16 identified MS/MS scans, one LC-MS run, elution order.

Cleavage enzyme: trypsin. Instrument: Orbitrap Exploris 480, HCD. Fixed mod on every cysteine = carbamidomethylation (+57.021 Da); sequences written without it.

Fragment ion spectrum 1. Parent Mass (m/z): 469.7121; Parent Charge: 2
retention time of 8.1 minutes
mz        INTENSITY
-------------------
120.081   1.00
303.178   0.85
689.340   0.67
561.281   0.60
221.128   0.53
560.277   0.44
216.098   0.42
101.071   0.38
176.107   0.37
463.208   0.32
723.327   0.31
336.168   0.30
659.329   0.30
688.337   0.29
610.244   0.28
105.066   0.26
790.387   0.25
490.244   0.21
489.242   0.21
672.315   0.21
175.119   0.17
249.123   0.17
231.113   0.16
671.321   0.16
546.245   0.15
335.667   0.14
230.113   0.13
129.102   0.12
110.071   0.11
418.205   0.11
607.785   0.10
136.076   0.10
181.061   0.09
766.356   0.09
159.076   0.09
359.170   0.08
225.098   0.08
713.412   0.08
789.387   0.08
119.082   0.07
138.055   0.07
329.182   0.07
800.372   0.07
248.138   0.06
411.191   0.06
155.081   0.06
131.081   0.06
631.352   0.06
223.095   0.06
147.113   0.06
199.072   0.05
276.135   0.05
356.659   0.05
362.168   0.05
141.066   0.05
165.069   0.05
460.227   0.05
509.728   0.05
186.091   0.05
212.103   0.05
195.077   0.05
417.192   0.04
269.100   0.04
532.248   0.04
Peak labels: [(216.098, "b2"), (101.071, "imm. Q"), (463.208, "y4"), (723.327, "y6"), (659.329, "y6-CH4SO"), (610.244, "y5"), (175.119, "y1"), (546.245, "y5-CH4SO"), (329.182, "b3"), (199.072, "b2-NH3"), (362.168, "y6++")]
Candidate sequences:
1. SQLM(+15.99)GACR: 90%
Calculated monoisotopic mass: 937.4110 Da; Observed mass: 937.410 Da

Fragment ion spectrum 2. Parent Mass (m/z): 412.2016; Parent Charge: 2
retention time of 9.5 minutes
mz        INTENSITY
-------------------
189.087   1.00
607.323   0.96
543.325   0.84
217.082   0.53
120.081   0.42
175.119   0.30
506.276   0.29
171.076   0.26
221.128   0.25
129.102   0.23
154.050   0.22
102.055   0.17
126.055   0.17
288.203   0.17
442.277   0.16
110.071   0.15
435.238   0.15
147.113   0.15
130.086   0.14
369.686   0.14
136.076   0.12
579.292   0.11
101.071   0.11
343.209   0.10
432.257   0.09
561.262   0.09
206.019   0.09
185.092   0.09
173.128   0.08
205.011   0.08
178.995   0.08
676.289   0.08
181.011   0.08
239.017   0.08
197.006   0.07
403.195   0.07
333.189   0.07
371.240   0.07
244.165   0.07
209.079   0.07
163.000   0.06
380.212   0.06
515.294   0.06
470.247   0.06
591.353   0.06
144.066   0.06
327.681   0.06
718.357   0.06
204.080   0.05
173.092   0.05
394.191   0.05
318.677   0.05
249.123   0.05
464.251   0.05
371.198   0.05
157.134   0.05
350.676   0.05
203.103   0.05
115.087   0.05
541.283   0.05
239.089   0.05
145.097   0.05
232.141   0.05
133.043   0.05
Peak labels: [(189.087, "a2"), (607.323, "y5"), (543.325, "y5-CH4SO"), (217.082, "b2"), (175.119, "y1"), (506.276, "y4"), (102.055, "imm. E"), (288.203, "y2"), (442.277, "y4-CH4SO"), (435.238, "y3"), (403.195, "precursor-H2O++"), (371.240, "y3-CH4SO"), (718.357, "y6-H2O")]
Candidate sequences:
1. SETAM(+15.99)LR: 99%
Calculated monoisotopic mass: 822.3906 Da; Observed mass: 822.389 Da

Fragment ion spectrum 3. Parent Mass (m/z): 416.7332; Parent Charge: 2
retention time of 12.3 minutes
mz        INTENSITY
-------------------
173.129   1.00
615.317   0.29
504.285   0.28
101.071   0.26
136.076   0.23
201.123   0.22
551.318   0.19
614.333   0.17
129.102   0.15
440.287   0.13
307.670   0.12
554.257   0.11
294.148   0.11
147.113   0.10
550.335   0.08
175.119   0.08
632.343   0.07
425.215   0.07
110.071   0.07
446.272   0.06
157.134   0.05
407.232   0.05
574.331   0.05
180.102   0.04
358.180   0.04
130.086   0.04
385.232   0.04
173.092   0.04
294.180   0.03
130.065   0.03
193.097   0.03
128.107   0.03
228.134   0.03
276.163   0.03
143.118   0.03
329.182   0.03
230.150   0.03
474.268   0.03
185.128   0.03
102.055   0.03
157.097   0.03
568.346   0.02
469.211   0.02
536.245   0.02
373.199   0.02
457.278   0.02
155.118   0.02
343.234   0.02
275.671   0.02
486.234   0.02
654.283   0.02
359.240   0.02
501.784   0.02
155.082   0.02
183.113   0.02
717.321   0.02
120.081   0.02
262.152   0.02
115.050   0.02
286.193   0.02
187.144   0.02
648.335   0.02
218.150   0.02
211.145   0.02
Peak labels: [(173.129, "a2"), (615.317, "y5-NH3"), (504.285, "y4"), (101.071, "imm. Q"), (201.123, "b2"), (129.102, "y1-H2O"), (440.287, "y4-CH4SO"), (294.148, "y2"), (147.113, "y1"), (632.343, "y5"), (407.232, "y3"), (358.180, "int PLM(+15.99)"), (130.086, "y1-NH3"), (228.134, "int VQ"), (329.182, "b3"), (230.150, "y2-CH4SO"), (568.346, "y5-CH4SO"), (343.234, "y3-CH4SO"), (183.113, "b2-H2O"), (211.145, "int PL")]
Candidate sequences:
1. TVQPLM(+15.99)K: 99%
Calculated monoisotopic mass: 831.4524 Da; Observed mass: 831.452 Da

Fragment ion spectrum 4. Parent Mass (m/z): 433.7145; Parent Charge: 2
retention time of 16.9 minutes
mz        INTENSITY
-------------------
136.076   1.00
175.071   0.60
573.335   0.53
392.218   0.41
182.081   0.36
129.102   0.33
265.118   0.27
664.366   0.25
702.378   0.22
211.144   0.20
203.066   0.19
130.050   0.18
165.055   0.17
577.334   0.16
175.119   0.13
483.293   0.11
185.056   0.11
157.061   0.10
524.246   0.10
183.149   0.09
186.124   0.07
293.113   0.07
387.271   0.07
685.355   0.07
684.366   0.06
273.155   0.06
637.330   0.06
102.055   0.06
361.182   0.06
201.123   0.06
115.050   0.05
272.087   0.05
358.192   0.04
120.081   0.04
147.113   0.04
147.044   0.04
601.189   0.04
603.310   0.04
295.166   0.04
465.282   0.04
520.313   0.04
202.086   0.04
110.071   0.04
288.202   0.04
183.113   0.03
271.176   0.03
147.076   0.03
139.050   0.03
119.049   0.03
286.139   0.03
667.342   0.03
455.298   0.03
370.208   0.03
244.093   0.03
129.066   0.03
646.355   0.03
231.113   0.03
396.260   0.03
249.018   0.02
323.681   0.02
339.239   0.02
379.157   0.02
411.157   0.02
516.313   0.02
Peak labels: [(136.076, "imm. Y"), (175.071, "a2"), (392.218, "y3"), (182.081, "y1"), (664.366, "y6"), (211.144, "int PL"), (203.066, "b2"), (577.334, "y5"), (185.056, "b2-H2O"), (183.149, "int PL-CO"), (186.124, "int GK"), (685.355, "b7"), (273.155, "int SGK"), (272.087, "b3-H2O"), (295.166, "y2"), (520.313, "y4"), (667.342, "b7-H2O"), (370.208, "int SGKP"), (646.355, "y6-H2O"), (396.260, "int GKPL"), (323.681, "y6-H2O++"), (339.239, "int KPL")]
Candidate sequences:
1. DSSGKPLY: 99%
Calculated monoisotopic mass: 865.4181 Da; Observed mass: 865.414 Da

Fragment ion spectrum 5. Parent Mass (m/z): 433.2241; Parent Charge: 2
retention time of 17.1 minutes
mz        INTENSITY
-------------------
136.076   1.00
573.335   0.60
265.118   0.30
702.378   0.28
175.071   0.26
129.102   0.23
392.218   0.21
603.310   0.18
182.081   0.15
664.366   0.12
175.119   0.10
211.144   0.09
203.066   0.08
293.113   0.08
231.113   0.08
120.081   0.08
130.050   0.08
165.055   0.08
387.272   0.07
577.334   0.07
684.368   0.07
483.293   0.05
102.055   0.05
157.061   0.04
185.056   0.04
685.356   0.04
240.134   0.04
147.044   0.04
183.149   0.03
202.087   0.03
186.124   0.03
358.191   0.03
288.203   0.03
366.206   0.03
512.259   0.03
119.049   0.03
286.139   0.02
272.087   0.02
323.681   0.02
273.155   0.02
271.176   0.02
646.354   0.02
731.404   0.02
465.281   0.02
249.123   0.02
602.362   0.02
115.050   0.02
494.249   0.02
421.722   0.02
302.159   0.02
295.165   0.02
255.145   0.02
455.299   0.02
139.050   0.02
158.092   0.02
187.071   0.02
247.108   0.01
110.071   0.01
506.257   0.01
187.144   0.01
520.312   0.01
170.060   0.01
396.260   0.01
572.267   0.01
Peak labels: [(136.076, "imm. Y"), (573.335, "y5"), (265.118, "a2"), (702.378, "y6"), (175.119, "y1"), (293.113, "b2"), (387.272, "y3"), (684.368, "y6-H2O"), (102.055, "imm. E"), (685.356, "y6-NH3"), (288.203, "y2"), (286.139, "int GEV"), (271.176, "y2-NH3"), (158.092, "y1-NH3"), (187.071, "int EG")]
Candidate sequences:
1. YEGEVIR: 95%
Calculated monoisotopic mass: 864.4341 Da; Observed mass: 864.434 Da
Looks chimeric with: DSSGKPLY (2+, m/z 433.71): y1 182.081, b2 203.066, y2 295.165, y3 392.218, y4 520.312, b6 572.267, y5 577.334, y6 664.366

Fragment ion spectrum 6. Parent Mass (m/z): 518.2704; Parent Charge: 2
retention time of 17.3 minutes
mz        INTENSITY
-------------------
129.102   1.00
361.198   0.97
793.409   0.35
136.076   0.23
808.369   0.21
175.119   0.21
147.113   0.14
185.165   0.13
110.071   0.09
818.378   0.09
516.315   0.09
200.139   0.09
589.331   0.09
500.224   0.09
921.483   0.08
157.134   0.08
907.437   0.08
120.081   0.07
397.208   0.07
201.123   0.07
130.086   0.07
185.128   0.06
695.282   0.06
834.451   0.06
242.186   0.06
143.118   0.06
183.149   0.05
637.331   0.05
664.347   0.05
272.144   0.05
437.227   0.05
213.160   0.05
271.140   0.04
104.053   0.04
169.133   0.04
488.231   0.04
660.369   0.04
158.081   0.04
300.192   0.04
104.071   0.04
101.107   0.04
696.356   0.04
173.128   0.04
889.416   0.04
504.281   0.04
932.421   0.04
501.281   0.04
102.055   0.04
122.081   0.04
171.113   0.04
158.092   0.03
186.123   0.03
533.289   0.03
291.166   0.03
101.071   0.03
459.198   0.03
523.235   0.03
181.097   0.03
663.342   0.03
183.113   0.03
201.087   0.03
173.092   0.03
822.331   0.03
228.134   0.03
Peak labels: [(129.102, "y1-H2O"), (808.369, "y7"), (147.113, "y1"), (907.437, "y8"), (130.086, "y1-NH3"), (695.282, "y6"), (104.053, "imm. M"), (101.107, "a1"), (889.416, "b8"), (523.235, "y4")]
Candidate sequences:
1. KVIGDNMMK: 90%
Calculated monoisotopic mass: 1034.5253 Da; Observed mass: 1034.526 Da

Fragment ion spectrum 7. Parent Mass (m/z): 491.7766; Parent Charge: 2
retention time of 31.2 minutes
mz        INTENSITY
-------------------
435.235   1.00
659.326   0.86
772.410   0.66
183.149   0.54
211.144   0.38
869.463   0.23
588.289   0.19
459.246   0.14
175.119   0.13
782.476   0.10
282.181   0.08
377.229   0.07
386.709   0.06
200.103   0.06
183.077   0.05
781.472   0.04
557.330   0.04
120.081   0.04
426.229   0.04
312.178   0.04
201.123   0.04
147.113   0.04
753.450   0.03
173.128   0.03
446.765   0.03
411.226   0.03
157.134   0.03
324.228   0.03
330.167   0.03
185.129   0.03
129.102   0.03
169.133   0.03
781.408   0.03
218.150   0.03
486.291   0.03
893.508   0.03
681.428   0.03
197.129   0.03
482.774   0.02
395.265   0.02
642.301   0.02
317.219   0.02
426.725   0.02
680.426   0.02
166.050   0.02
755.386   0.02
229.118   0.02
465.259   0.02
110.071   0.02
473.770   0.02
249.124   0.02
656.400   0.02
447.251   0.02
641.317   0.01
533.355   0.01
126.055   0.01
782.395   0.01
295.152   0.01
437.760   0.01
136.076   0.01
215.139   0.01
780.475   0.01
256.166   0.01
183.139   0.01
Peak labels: [(435.235, "y7++"), (659.326, "y5"), (772.410, "y6"), (183.149, "a2"), (211.144, "b2"), (869.463, "y7"), (588.289, "y4"), (459.246, "y3"), (175.119, "y1"), (282.181, "int PLA"), (386.709, "y6++"), (120.081, "imm. F"), (426.229, "y7-H2O++"), (312.178, "y2"), (411.226, "int PLAE"), (157.134, "int LA-CO"), (324.228, "b3"), (330.167, "y5++"), (185.129, "int LA"), (482.774, "precursor-H2O++"), (395.265, "b4"), (642.301, "y5-NH3"), (426.725, "y7-NH3++"), (755.386, "y6-NH3"), (110.071, "imm. H"), (641.317, "y5-H2O"), (295.152, "y2-NH3")]
Candidate sequences:
1. LPLAEFHR: 99%
Calculated monoisotopic mass: 981.5396 Da; Observed mass: 981.539 Da

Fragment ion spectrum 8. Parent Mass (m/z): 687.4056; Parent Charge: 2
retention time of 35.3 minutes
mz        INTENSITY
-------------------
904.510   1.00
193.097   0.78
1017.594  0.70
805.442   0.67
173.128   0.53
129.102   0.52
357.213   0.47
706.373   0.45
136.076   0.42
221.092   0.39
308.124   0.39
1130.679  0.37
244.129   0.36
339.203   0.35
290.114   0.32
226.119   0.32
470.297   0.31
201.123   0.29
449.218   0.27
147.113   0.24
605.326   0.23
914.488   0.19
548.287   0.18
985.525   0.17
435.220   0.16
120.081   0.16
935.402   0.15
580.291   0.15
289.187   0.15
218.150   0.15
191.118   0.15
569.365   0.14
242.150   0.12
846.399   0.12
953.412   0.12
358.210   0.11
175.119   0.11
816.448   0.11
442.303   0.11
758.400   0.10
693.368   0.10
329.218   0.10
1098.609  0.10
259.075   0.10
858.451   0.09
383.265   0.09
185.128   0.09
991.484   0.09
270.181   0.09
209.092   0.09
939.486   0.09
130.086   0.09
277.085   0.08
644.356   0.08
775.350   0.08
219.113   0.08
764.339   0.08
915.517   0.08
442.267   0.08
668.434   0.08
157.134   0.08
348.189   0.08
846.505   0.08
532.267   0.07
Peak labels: [(904.510, "y10"), (1017.594, "y11"), (805.442, "y9"), (173.128, "int VT-CO"), (129.102, "y1-H2O"), (357.213, "b3"), (706.373, "y8"), (1130.679, "y12"), (244.129, "b2"), (339.203, "b3-H2O"), (226.119, "b2-H2O"), (470.297, "b4"), (201.123, "int VT"), (147.113, "y1"), (605.326, "y7"), (435.220, "y5"), (569.365, "b5"), (442.303, "a4"), (329.218, "a3"), (130.086, "y1-NH3"), (668.434, "b6"), (348.189, "y4")]
Candidate sequences:
1. DKLIVVTGLSGSGK: 99%
Calculated monoisotopic mass: 1372.7926 Da; Observed mass: 1372.797 Da

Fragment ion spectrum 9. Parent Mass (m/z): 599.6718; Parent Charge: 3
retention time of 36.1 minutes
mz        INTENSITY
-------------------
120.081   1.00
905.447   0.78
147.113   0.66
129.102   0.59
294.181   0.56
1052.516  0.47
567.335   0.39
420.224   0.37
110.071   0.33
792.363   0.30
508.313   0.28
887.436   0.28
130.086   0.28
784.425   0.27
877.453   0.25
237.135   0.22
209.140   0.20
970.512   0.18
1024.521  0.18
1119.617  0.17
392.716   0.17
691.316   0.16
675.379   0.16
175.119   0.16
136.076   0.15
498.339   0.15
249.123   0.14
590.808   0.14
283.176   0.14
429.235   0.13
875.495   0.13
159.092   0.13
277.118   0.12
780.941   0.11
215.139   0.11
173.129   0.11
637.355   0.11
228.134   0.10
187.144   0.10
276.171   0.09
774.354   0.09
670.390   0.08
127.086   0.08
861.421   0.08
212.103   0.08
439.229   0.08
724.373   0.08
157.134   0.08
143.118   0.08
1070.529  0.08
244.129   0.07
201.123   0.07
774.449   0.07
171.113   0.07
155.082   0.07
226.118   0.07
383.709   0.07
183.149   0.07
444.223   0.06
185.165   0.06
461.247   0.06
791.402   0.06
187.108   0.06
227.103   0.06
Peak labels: [(120.081, "imm. F"), (110.071, "imm. H"), (237.135, "b2"), (209.140, "a2"), (1119.617, "y10"), (675.379, "y6"), (175.119, "y1"), (875.495, "y8"), (780.941, "y14++"), (774.449, "y7"), (444.223, "y4-NH3"), (461.247, "y4")]
Candidate sequences:
1. HVVVDKPFTVTLSQAR: 90%
Calculated monoisotopic mass: 1795.9945 Da; Observed mass: 1795.994 Da

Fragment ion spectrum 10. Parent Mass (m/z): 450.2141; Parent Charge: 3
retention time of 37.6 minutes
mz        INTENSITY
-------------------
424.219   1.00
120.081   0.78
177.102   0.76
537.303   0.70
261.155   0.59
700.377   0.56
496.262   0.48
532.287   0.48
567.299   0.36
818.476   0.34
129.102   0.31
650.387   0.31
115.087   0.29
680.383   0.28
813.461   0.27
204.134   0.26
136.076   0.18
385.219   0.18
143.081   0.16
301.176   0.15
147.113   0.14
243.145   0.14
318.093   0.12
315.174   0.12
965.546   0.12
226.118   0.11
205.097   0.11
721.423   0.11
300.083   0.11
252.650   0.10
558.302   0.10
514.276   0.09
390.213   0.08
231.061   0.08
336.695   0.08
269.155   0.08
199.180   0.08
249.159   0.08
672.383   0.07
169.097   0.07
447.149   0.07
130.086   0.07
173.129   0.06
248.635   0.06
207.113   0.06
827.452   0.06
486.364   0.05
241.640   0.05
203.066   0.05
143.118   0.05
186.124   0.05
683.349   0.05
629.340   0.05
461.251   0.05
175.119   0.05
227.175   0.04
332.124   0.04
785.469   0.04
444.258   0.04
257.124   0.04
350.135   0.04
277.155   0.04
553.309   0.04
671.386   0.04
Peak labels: [(120.081, "imm. F"), (177.102, "a2"), (496.262, "y4"), (567.299, "y5"), (680.383, "y6"), (318.093, "int DDS"), (205.097, "b2"), (300.083, "int DDS-H2O"), (248.635, "y4++"), (827.452, "y7"), (175.119, "y1"), (332.124, "int DSF-H2O"), (350.135, "int DSF")]
Candidate sequences:
1. GFDDSFLAPHSR: 99%
Calculated monoisotopic mass: 1347.6208 Da; Observed mass: 1347.620 Da
Looks chimeric with: AANKFPAIIYGGK (3+, m/z 450.59): b2 143.081, y1 147.113, y2 204.134, b3 257.124, y3 261.155, b4 385.219, y4 424.219, b5 532.287, y5 537.303, b6 629.340, y6 650.387, b7 700.377, y7 721.423, b8 813.461, y8 818.476, y9 965.546

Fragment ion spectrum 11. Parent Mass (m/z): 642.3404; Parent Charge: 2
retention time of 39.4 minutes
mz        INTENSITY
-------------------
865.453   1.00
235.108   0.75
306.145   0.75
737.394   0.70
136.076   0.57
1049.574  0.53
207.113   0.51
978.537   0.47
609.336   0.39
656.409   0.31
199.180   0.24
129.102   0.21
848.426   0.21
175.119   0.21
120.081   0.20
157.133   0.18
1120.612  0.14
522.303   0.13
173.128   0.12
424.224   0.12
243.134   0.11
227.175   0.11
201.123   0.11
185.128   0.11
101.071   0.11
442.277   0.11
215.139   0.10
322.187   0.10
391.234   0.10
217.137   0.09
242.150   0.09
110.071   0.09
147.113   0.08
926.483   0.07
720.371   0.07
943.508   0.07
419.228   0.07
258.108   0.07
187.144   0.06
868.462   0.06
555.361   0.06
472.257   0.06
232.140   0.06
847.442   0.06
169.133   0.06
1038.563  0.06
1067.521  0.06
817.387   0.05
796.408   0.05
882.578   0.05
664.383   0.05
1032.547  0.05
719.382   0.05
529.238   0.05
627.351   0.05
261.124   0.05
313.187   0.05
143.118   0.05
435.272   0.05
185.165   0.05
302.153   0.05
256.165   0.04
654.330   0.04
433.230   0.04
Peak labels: [(865.453, "y7"), (235.108, "b2"), (306.145, "b3"), (737.394, "y6"), (136.076, "imm. Y"), (1049.574, "y9"), (207.113, "a2"), (978.537, "y8"), (609.336, "y5"), (848.426, "y7-NH3"), (175.119, "y1"), (120.081, "imm. F"), (157.133, "int AL-CO"), (1120.612, "y10"), (522.303, "y4"), (173.128, "int SL-CO"), (424.224, "y7-H2O++"), (201.123, "int SL"), (185.128, "int AL"), (101.071, "imm. Q"), (322.187, "y2"), (391.234, "a4"), (242.150, "int LQ"), (720.371, "y6-NH3"), (419.228, "b4"), (847.442, "y7-H2O"), (1032.547, "y9-NH3"), (719.382, "y6-H2O"), (313.187, "int ALQ"), (435.272, "y3"), (256.165, "int AAL"), (433.230, "y7++")]
Candidate sequences:
1. YAALQQSSLFR: 99%
Calculated monoisotopic mass: 1282.6670 Da; Observed mass: 1282.666 Da

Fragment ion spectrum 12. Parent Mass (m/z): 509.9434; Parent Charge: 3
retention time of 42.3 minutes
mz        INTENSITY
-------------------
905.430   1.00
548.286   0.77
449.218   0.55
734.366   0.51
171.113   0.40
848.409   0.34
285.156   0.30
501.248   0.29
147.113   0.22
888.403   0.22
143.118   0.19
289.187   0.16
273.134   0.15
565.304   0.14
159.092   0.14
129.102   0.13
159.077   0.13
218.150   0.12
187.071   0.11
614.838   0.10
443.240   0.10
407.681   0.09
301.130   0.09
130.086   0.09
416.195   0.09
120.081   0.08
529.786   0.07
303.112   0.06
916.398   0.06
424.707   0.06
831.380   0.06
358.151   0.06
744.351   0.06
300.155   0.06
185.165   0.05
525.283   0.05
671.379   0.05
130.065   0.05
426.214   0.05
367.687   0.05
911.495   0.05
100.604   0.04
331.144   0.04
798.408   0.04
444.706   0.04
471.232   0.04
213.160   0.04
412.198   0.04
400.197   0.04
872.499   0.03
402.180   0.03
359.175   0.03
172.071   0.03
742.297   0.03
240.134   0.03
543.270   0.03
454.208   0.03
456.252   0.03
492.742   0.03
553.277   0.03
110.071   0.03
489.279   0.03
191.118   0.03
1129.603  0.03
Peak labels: [(147.113, "y1"), (565.304, "y9++"), (129.102, "y1-H2O"), (159.077, "a2"), (187.071, "b2"), (614.838, "y10++"), (130.086, "y1-NH3"), (120.081, "imm. F"), (529.786, "y8++"), (300.155, "b3"), (671.379, "y11++"), (911.495, "y7"), (798.408, "y6"), (456.252, "y7++"), (110.071, "imm. H"), (1129.603, "y9")]
Candidate sequences:
1. DALVAFLEQHKEK: 99%
Calculated monoisotopic mass: 1526.8093 Da; Observed mass: 1526.808 Da

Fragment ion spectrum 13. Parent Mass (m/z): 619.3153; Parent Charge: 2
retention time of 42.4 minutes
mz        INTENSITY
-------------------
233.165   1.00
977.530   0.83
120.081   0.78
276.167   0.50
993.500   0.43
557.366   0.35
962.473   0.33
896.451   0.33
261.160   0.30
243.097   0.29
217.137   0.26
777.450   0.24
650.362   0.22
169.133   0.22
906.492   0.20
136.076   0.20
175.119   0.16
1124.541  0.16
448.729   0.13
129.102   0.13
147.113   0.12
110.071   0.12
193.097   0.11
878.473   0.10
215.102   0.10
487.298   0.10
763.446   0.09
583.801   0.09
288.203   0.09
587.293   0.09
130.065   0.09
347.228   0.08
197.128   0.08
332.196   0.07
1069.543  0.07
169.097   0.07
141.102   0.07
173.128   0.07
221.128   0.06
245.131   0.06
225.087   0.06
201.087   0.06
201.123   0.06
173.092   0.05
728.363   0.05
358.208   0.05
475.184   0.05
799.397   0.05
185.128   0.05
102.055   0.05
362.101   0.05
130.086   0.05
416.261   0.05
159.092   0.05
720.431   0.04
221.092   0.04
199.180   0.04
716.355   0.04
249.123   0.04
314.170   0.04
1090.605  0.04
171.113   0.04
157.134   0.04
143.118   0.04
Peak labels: [(993.500, "y9"), (217.137, "a2"), (650.362, "y6"), (136.076, "imm. Y"), (175.119, "y1"), (1124.541, "y10"), (878.473, "y8"), (487.298, "y5"), (763.446, "y7"), (245.131, "b2"), (475.184, "b4"), (416.261, "y4")]
Candidate sequences:
1. IMDDLYALGAR: 99%
Calculated monoisotopic mass: 1236.6173 Da; Observed mass: 1236.616 Da

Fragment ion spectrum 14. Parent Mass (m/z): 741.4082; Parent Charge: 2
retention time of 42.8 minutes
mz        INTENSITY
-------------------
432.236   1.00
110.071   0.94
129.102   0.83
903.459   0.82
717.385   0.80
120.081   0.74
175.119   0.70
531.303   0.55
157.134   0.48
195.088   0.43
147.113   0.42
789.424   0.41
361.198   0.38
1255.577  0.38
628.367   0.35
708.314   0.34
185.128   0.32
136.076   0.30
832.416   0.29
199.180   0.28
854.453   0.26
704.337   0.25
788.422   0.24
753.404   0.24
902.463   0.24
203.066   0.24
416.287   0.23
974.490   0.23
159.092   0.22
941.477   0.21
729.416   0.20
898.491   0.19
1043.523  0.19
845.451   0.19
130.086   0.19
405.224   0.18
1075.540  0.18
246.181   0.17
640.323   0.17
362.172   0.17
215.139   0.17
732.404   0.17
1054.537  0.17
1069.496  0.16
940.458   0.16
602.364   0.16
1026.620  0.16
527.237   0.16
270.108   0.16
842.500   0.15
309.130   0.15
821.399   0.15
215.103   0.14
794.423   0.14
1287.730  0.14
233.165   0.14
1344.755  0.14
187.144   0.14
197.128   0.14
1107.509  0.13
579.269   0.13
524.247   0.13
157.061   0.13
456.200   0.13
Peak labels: [(110.071, "imm. H"), (129.102, "y1-H2O"), (120.081, "imm. F"), (195.088, "b2"), (147.113, "y1"), (628.367, "y6"), (854.453, "b8"), (753.404, "b7"), (416.287, "y4"), (729.416, "y7"), (130.086, "y1-NH3"), (246.181, "y2"), (640.323, "b6"), (732.404, "precursor-H2O++"), (1026.620, "y10"), (527.237, "b5"), (270.108, "int PDG"), (842.500, "y8"), (309.130, "b3"), (1287.730, "y12"), (1344.755, "y13"), (456.200, "b4")]
Candidate sequences:
1. HGNFALLTPDGLVK: 99%
Calculated monoisotopic mass: 1480.8038 Da; Observed mass: 1480.802 Da

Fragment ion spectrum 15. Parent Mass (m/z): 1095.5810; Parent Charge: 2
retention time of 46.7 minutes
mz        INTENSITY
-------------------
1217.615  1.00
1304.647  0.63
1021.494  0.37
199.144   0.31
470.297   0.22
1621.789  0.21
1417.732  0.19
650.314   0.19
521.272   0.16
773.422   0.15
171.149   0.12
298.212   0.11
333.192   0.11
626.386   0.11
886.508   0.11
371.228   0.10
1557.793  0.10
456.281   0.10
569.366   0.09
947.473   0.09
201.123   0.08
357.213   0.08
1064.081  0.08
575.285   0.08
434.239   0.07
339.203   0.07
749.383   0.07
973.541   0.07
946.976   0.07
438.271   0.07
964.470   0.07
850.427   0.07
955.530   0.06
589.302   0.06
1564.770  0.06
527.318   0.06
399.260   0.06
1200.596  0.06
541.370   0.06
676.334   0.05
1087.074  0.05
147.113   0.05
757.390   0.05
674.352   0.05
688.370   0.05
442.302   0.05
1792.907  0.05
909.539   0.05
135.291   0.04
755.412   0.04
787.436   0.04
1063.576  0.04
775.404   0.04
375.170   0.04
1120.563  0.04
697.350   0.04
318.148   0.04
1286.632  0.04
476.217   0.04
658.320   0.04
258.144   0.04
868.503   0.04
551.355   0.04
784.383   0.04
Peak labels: [(1217.615, "y11"), (1304.647, "y12"), (1021.494, "y9"), (199.144, "b2"), (1621.789, "y15"), (1417.732, "y13"), (650.314, "y5"), (521.272, "y4"), (773.422, "b8"), (171.149, "a2"), (298.212, "b3"), (333.192, "y2"), (626.386, "b7"), (886.508, "b9"), (371.228, "int VTGL"), (1557.793, "y15-CH4SO"), (456.281, "b5"), (569.366, "b6"), (947.473, "y18++ iso1"), (201.123, "int VT"), (357.213, "int VVTG"), (1064.081, "precursor-CH4SO++ iso1"), (434.239, "y3"), (749.383, "y6"), (973.541, "b10"), (946.976, "y18++"), (438.271, "b5-H2O"), (964.470, "y8"), (850.427, "y7"), (955.530, "b10-H2O"), (1564.770, "y14"), (399.260, "b4"), (1200.596, "y11-NH3"), (541.370, "a6"), (147.113, "y1"), (909.539, "b10-CH4SO"), (755.412, "b8-H2O"), (1063.576, "precursor-CH4SO++"), (375.170, "int GLGM(+15.99)"), (1120.563, "y10"), (318.148, "int LGM(+15.99)"), (1286.632, "y12-H2O"), (258.144, "int VTG"), (868.503, "b9-H2O"), (551.355, "b6-H2O")]
Candidate sequences:
1. VVVTGLGM(+15.99)LSPVGNTVESTWK: 99%
Calculated monoisotopic mass: 2189.1402 Da; Observed mass: 2189.147 Da

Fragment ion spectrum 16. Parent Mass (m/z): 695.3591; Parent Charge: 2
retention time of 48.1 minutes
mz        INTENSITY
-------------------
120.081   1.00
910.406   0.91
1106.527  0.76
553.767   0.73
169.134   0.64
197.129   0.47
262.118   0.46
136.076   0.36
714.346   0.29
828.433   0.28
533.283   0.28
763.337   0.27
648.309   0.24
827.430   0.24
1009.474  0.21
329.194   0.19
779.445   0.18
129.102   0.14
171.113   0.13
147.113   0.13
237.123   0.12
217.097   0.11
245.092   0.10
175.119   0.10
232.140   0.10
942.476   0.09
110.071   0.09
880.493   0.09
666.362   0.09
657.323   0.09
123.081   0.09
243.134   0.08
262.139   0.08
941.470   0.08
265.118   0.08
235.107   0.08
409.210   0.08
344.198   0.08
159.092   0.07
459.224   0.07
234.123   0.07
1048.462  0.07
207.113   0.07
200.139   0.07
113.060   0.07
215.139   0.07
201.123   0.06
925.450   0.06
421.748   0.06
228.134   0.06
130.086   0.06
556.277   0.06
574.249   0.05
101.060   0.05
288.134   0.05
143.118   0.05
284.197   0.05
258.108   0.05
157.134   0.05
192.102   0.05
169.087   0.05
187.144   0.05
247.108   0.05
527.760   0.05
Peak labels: [(120.081, "imm. F"), (910.406, "y8"), (1106.527, "y10"), (553.767, "y10++"), (169.134, "int PV-CO"), (197.129, "int PV"), (533.283, "y5"), (763.337, "y7"), (648.309, "y6"), (1009.474, "y9"), (329.194, "y3"), (171.113, "b2"), (175.119, "y1"), (232.140, "y2"), (344.198, "int PVF"), (459.224, "int PVFD"), (574.249, "int PVFDD"), (143.118, "a2"), (284.197, "b3")]
Candidate sequences:
1. LGIPVFDDGFPGR: 99%
Calculated monoisotopic mass: 1388.7089 Da; Observed mass: 1388.704 Da